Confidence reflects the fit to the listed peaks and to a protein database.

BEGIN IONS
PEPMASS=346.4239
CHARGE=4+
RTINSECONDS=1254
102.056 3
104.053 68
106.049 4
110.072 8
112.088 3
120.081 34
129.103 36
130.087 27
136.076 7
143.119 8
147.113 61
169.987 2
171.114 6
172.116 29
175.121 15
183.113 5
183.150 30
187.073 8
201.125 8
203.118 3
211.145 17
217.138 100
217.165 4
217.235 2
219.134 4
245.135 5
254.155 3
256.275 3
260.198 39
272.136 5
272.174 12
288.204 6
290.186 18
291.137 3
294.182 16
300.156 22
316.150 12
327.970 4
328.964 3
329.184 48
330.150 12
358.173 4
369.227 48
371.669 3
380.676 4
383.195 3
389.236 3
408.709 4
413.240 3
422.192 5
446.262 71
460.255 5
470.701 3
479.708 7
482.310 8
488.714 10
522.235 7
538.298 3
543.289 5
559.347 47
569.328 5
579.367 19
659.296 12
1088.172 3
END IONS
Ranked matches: {"SRYDHTTDIFK": "99%"}
Mods: none; Formula: C61H91N17O20; Monoisotopic mass: 1381.6626 Da; Matched intensity: 26%; Backbone bonds with an ion: 6 of 10; Source protein: Small ribosomal subunit protein mS35 (RSM24, Q03976); Organism: Saccharomyces cerevisiae; Neutral mass: 1381.666 Da; Order not shown by the fragments: S1-D4, T7-D8
Explained peaks: 147.113 y1 | 294.182 y2 | 522.235 b4 | 659.296 b5 | 330.150 b5++ | 380.676 b6++ | 488.714 b8++ | 129.103 y1-H2O | 130.087 y1-NH3 | 371.669 b6-H2O++ | 422.192 b7-H2O++ | 479.708 b8-H2O++ | 110.072 H immonium | 112.088 R-NH3 immonium | 120.081 F immonium | 136.076 Y immonium

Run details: The analysed material came from Saccharomyces cerevisiae. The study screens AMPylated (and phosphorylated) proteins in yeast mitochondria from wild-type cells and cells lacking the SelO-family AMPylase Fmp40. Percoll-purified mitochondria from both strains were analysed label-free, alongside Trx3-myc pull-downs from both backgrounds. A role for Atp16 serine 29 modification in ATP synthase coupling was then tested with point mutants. Conditions of this sample: material: mitochondria; genotype: wild type; method: Orbitrap Exploris 480, DDA positive mode. Proteolytic enzyme: trypsin. Fragmentation | HCD.